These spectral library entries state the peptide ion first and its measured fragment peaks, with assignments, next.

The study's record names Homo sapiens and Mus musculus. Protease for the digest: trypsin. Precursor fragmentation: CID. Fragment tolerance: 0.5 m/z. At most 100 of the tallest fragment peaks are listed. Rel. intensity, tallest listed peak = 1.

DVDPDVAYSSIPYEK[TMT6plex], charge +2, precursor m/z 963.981
376.13(0.017)
498.33(0.010)
505.43(0.018)
613.29(0.012)
633.23(0.013)
641.29(0.089) b6
651.28(0.011)
684.81(0.021)
694.23(0.011)
712.31(0.070) b7
747.34(0.018)
750.41(0.023)
764.17(0.024)
765.39(1.000) y4
766.22(0.047) y4 M+1
767.00(0.020)
798.21(0.012)
799.38(0.124) y12^2+
815.22(0.030)
816.12(0.013)
823.43(0.030)
833.49(0.015)
847.44(0.016)
856.95(0.036) y13^2+
868.35(0.012)
875.36(0.128) b8
878.45(0.078) y5
894.64(0.012)
912.61(0.010)
930.48(0.019)
931.23(0.035)
940.54(0.013)
944.46(0.027) b9-H2O
945.91(0.013)
947.22(0.012)
948.36(0.012)
1013.51(0.012)
1031.49(0.018)
1049.65(0.047)
1052.53(0.167) y7
1063.40(0.015)
1126.53(0.027)
1127.62(0.012)
1134.52(0.012)
1144.56(0.295) b11-H2O
1145.67(0.036) b11-H2O M+1
1162.58(0.249) b11
1164.62(0.011)
1215.72(0.168) y8
1286.73(0.179) y9
1287.61(0.021) y9 M+1
1551.76(0.016)
Estimated confidence: confident

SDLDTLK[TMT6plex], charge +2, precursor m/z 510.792
203.35(0.013)
229.02(0.016)
288.07(0.016)
295.55(0.012)
301.09(0.013)
304.24(0.019)
313.02(0.014)
316.31(0.064) b3
344.13(0.021)
365.23(0.026)
376.27(0.949) y1
377.26(0.066) y1 M+1
389.50(0.011)
400.81(0.100) y5-H2O^2+
409.78(0.078) y5^2+
413.39(0.016)
417.22(0.015)
419.16(0.013)
419.94(0.011)
431.32(0.156) b4
433.29(0.017)
443.28(0.014)
446.97(0.019)
448.41(0.014)
457.09(0.014)
465.43(0.013)
477.78(0.016)
479.96(0.012)
486.89(0.012)
487.65(0.015)
488.40(0.024)
489.33(0.455) y2
490.19(0.022) y2 M+1
492.16(0.010)
492.79(0.154)
496.24(0.018)
497.25(0.016)
498.38(0.013)
499.82(0.017)
501.85(1.000) precursor-H2O^2+
502.76(0.036)
504.30(0.039) a5
514.47(0.010)
532.21(0.227) b5
532.99(0.018)
557.22(0.013)
558.06(0.013)
589.42(0.014)
590.41(0.203) y3
601.39(0.017)
609.29(0.018)
617.40(0.043) a6
627.35(0.206) b6-H2O
645.34(0.491) b6
646.27(0.021) b6 M+1
675.33(0.013)
687.30(0.014)
687.98(0.015)
705.61(0.199) y4
818.61(0.016)
865.51(0.012)
866.52(0.020)
Estimated confidence: fairly confident